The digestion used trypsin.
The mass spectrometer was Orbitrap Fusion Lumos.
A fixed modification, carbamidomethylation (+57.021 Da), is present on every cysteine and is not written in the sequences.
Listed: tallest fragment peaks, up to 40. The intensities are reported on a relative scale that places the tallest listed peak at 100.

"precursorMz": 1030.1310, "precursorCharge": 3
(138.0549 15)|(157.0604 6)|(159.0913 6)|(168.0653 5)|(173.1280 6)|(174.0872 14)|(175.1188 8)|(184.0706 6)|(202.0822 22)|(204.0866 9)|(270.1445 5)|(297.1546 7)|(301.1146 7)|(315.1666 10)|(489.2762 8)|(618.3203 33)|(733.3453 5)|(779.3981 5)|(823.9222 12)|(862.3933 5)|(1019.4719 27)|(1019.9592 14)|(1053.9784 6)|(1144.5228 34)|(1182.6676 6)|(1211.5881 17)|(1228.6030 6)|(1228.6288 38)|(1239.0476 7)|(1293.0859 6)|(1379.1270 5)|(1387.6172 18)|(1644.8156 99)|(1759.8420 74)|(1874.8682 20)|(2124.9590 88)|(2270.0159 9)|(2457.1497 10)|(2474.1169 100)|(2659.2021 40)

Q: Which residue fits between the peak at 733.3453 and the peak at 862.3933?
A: The gap is 129.0480, which matches glutamate (E), residue mass 129.0426.

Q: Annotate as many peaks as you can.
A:
| m/z | ion |
|---|---|
| 159.0913 | W immonium |
| 174.0872 | a2+ |
| 175.1188 | y1+ |
| 184.0706 | b2-H2O+ |
| 202.0822 | b2+ |
| 297.1546 | b3-H2O+ |
| 301.1146 | internal DGQ |
| 315.1666 | b3+ |
| 489.2762 | y4+ |
| 618.3203 | y5+ |
| 733.3453 | y6+ |
| 779.3981 | y13++ |
| 862.3933 | y7+ |
| 1019.4719 | y17++ |
| 1053.9784 | y18-H2O++ |
| 1144.5228 | y19++ |
| 1211.5881 | y10-NH3+ |
| 1228.6288 | y10+ |
| 1293.0859 | y21-NH3++ |
| 1387.6172 | y23++ |
| 1644.8156 | y14+ |
| 1759.8420 | y15+ |
| 1874.8682 | y16+ |
| 2124.9590 | y18+ |
| 2270.0159 | y19-H2O+ |
| 2474.1169 | y20+ |
| 2659.2021 | y22+ |

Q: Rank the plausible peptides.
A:
* NSLDGQWYSYDDSTVEPLREDEVNTR 0.99